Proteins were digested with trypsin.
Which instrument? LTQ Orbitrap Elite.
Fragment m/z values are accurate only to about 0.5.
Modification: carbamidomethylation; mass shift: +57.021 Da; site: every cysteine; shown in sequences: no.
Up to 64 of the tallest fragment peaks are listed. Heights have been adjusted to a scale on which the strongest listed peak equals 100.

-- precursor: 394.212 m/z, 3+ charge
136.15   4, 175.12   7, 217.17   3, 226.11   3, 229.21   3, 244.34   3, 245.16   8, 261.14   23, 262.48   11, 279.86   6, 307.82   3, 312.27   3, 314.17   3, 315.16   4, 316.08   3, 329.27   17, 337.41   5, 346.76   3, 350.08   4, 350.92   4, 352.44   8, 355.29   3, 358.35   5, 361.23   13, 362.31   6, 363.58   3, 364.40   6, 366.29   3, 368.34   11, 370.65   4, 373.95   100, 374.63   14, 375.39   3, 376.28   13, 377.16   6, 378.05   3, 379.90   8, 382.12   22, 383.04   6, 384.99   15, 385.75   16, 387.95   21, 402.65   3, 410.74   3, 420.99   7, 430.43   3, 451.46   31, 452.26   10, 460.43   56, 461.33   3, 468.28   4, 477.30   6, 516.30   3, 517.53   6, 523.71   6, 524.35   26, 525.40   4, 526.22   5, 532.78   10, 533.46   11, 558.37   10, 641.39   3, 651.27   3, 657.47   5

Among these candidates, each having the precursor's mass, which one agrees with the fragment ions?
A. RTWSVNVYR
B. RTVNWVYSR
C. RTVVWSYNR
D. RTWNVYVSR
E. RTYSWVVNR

D

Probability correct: 98%
Fragment annotation: 136.15: Y immonium; 175.12: y1; 245.16: y2-NH3; 329.27: b5^2; 361.23: y3; 451.46: b7-H2O^2; 460.43: b7^2; 524.35: y4; 525.40: y4 13C; 558.37: b4; 657.47: b5